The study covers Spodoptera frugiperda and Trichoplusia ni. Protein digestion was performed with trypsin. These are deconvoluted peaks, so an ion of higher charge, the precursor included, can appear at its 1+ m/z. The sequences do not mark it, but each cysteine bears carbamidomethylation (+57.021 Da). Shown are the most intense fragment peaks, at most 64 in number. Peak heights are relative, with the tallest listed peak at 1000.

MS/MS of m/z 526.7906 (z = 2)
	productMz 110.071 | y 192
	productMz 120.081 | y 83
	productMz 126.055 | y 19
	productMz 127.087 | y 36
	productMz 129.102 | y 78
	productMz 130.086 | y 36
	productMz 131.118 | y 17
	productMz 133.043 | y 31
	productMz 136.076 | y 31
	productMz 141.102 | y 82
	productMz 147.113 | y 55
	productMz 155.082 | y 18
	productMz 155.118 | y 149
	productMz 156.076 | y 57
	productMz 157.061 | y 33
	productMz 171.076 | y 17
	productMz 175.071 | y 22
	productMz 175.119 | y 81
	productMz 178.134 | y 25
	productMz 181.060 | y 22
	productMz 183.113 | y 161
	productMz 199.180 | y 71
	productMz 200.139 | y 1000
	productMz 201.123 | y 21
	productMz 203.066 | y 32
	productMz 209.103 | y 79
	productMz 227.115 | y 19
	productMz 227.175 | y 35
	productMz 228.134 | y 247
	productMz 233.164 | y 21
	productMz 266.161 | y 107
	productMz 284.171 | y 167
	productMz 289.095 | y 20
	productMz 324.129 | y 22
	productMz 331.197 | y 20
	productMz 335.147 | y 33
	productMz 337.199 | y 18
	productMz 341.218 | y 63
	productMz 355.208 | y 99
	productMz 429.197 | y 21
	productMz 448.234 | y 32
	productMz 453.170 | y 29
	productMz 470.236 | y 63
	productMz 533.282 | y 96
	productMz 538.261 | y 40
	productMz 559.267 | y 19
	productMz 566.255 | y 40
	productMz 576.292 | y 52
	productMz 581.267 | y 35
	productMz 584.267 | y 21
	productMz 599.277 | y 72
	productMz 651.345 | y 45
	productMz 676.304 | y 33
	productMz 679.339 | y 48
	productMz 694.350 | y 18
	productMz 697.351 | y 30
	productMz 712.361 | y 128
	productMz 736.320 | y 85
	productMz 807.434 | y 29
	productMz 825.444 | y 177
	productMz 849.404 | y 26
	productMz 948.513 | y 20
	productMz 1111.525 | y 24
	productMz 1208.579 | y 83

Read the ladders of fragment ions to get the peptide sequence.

The precursor has m/z 526.7906 and charge 2+, which gives a neutral mass of 1051.567 Da.

y ions, from the C-terminus, starting at water plus a proton (19.018):
y1 147.113: +128.095 = K
y2 284.171: +137.058 = H
y3 355.208: +71.037 = A
y4 470.236: +115.028 = D
y5 599.277: +129.041 = E
y6 712.361: +113.084 = L/I
y7 825.444: +113.083 = L/I
Taking the last y ion from MH+ leaves 227.13 = a gap that may be A + R, or L/I + N, or Q + V (this step gives no order)

b series, reading in from the N-terminus, initial value a proton (1.007):
b2 228.134: +227.127 = a gap that may be A + R, or L/I + N, or Q + V (this step gives no order)
b3 341.218: +113.084 = L/I

Sequence with mass gaps: [227.127]LLEDAHK. L stands for leucine or isoleucine, which have the same mass.

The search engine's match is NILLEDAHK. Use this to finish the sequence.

The gap of 227.127 is NI, calculated 227.127.
Its calculated mass is 1051.566 Da, and the precursor gives 1051.567.

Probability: 99%
Peak assignments:
110.071,Imm-H
129.102,y1-H2O
130.086,y1-NH3
147.113,y1
199.180,internal IL-CO
200.139,a2
209.103,internal AH
227.175,internal IL
228.134,b2
266.161,y2-H2O
284.171,y2
324.129,internal DAH
337.199,y3-H2O
341.218,b3
355.208,y3
429.197,internal LEDA
453.170,internal EDAH
470.236,y4
581.267,y5-H2O
599.277,y5
694.350,y6-H2O
712.361,y6
807.434,y7-H2O
825.444,y7